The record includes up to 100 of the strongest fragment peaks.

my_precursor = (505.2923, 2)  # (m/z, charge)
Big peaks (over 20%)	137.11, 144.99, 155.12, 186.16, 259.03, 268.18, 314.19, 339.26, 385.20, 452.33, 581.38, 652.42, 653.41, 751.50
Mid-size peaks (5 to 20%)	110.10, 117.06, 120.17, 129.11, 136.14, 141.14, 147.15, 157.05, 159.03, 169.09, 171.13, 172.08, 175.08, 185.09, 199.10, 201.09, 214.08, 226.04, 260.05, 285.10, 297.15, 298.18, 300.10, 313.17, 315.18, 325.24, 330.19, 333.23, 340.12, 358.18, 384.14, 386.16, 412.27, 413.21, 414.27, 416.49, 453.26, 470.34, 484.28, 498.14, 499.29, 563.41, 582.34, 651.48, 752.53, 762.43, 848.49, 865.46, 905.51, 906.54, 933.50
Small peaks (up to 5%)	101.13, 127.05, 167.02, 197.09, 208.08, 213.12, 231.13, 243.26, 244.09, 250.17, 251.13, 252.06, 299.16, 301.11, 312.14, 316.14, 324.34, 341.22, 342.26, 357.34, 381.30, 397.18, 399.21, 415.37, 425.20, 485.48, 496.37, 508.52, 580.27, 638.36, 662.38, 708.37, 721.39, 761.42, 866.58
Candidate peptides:
  SGNVAELALK[Label:13C(6)15N(2)] 99%
Modifications: a heavy SILAC label on K10 | Formula: C37[13C]6H76N10[15N]2O15 | Intensity explained: 49% | Bond coverage: 8 of 9 | From protein: Nuclear autoantigenic sperm protein (NASP, P49321) | Species: Homo sapiens | Order taken from the database: S1-G2
Annotation: 155.12 (y1), 268.18 (y2), 339.26 (y3), 452.33 (y4), 581.38 (y5), 652.42 (y6), 751.50 (y7), 865.46 (y8), 144.99 (b2), 259.03 (b3), 358.18 (b4), 137.11 (y1-H2O), 250.17 (y2-H2O), 563.41 (y5-H2O), 848.49 (y8-NH3), 905.51 (y9-NH3), 127.05 (b2-H2O), 412.27 (b5-NH3), 117.06 (a2), 231.13 (a3), 330.19 (a4), 453.26 (y4 isotope), 582.34 (y5 isotope), 653.41 (y6 isotope)

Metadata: Sample: Homo sapiens. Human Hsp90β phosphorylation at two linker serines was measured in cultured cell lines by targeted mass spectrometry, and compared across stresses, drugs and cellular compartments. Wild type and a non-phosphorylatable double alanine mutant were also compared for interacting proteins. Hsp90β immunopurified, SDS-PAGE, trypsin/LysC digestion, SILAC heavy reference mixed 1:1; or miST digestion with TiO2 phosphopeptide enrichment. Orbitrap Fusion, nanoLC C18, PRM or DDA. Data acquired on Orbitrap Fusion. Fragment tolerance: 0.5 m/z.